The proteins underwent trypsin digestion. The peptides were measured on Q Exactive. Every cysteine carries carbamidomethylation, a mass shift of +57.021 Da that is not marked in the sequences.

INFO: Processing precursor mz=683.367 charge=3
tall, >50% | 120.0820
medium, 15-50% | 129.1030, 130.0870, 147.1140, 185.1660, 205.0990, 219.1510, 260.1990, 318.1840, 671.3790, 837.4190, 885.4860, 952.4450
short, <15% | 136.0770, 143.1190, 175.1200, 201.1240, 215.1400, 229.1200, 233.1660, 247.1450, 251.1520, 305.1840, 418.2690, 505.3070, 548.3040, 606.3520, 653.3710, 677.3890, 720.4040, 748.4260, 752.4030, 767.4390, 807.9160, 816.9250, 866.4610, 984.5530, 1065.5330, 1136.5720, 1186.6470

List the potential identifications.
{"QTLITNLQALDCATSLGTK": 0.99}

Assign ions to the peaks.
147.1140 y1 | 305.1840 y3 | 418.2690 y4 | 505.3070 y5 | 606.3520 y6 | 677.3890 y7 | 837.4190 y8 | 952.4450 y9 | 1065.5330 y10 | 1136.5720 y11 | 671.3790 b6 | 129.1030 y1-H2O | 130.0870 y1-NH3 | 201.1240 y4-NH3(2+) | 653.3710 b6-H2O | 767.4390 b7-NH3

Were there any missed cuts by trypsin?
No site was missed.

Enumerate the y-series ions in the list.
y1, y3, y4, y5, y6, y7, y8, y9, y10 and y11.